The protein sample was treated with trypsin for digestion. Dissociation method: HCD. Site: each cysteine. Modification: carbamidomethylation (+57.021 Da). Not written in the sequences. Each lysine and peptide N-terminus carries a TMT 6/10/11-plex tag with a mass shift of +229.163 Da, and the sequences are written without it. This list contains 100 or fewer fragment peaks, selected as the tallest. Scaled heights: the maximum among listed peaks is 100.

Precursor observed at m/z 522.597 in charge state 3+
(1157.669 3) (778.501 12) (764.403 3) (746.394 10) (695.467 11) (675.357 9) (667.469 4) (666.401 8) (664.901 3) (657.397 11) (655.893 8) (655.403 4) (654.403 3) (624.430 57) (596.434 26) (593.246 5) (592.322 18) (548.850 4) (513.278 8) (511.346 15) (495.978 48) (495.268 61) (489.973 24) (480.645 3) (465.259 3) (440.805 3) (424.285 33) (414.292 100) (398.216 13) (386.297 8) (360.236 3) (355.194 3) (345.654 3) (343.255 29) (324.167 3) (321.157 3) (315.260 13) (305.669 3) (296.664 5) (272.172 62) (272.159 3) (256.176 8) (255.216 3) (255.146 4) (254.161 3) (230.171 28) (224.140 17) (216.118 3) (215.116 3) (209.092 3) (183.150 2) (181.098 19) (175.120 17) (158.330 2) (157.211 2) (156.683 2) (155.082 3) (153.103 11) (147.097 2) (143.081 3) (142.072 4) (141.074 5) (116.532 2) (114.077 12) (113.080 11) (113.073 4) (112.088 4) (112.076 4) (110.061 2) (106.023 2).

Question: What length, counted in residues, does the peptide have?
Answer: 12 residues in total.

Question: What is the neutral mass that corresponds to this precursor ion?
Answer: The calculation (m/z − 1.00728) × 3 returns 1564.769 Da.

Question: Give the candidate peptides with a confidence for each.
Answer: LAPLAT(+79.97)PPGS(+79.97)PR (high, 99%)

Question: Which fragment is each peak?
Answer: {"y(1)": 175.120, "y(2)": 272.172, "y(5)": 593.246, "y(6) 2+": 345.654, "b(1)": 343.255, "b(2)": 414.292, "b(3)": 511.346, "b(4)": 624.430, "b(5)": 695.467, "y(2)-H2O": 254.161, "y(2)-NH3": 255.146, "y(4)-H3PO4": 398.216, "y(5)-H3PO4": 495.268, "y(6)-H3PO4": 592.322, "y(6)-H3PO4 2+": 296.664, "b(6)-H3PO4": 778.501, "a(1)": 315.260, "a(2)": 386.297, "a(4)": 596.434, "a(5)": 667.469, "PG internal": 155.082, "Imm-R-NH3": 112.088, "intact tag": 230.171}

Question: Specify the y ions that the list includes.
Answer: y1, y2, y5 and y6.

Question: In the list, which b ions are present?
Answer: b1, b2, b3, b4 and b5.